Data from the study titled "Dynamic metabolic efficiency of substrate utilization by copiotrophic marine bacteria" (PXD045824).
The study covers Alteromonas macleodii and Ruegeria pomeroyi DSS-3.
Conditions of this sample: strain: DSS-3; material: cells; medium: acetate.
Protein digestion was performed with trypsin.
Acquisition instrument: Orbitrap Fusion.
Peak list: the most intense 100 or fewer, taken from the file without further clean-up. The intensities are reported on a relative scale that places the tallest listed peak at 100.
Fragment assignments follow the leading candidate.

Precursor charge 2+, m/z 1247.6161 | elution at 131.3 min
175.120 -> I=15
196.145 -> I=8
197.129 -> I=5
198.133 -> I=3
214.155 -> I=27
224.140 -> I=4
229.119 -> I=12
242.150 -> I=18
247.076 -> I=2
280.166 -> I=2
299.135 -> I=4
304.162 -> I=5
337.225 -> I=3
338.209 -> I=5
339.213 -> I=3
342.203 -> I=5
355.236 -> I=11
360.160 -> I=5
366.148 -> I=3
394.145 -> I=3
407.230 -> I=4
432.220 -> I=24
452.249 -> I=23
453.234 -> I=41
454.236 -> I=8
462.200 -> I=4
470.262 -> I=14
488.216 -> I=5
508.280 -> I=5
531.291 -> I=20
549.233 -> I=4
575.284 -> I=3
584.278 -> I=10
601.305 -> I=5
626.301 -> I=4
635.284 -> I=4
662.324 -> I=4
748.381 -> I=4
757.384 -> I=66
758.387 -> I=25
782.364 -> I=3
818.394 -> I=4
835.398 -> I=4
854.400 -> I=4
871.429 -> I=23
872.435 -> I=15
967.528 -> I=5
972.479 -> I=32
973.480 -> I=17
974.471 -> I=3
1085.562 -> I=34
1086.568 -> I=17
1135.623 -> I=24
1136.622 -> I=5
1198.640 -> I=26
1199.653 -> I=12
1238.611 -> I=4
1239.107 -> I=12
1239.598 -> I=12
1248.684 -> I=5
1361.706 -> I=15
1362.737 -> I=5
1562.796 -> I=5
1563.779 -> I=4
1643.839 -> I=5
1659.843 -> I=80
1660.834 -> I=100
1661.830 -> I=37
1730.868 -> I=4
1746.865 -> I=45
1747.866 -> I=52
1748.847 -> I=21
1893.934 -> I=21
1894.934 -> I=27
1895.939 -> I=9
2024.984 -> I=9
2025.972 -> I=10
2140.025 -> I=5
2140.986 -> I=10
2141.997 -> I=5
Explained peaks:
175.120  y1+ +R
304.162  y2+ +E
432.220  y3+ +Q
531.291  y4+ +V
757.384  y6+ +PE
871.429  y7+ +N
972.479  y8+ +T
1085.562  y9+ +L
1198.640  y10+ +L
1361.706  y11+ +Y
1562.796  y13+ +SN
1659.843  y14+ +P
1746.865  y15+ +S
1893.934  y16+ +F
2024.984  y17+ +M
2140.025  y18+ +D
242.150  b2+ +QI
355.236  b3+ +L
470.262  b4+ +D
601.305  b5+ +M
748.381  b6+ +F
835.398  b7+ +S
854.400  y7-NH3+
224.140  b2-H2O+
337.225  b3-H2O+
338.209  b3-NH3+
452.249  b4-H2O+
453.234  b4-NH3+
584.278  b5-NH3+
214.155  a2+
1238.611  precursor-H2O++
1239.107  precursor-NH3++
229.119  internal LD
247.076  internal DM
299.135  internal PSN
342.203  internal ILD
360.160  internal LDM
366.148  internal MFS
394.145  internal DMF
462.200  internal PSNY
575.284  internal PSNYL
339.213  b3-NH3+ isotope
454.236  b4-NH3+ isotope
758.387  y6+ isotope
872.435  y7+ isotope
973.480  y8+ isotope
1086.568  y9+ isotope
1199.653  y10+ isotope
1660.834  y14+ isotope
1661.830  y14+ 2nd isotope
1747.866  y15+ isotope
1894.934  y16+ isotope
1895.939  y16+ 2nd isotope
2025.972  y17+ isotope
Peptide matches: {"QILDMFSPSNYLLTNPEVQER": "99%"}
Modified residues: none; Formula: C110H172N28O36S; Monoisotopic mass: 2493.2210 Da; Matched intensity: 86%; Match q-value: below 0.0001; Residues the ladder does not order: Q1-I2, S9-N10, P16-E17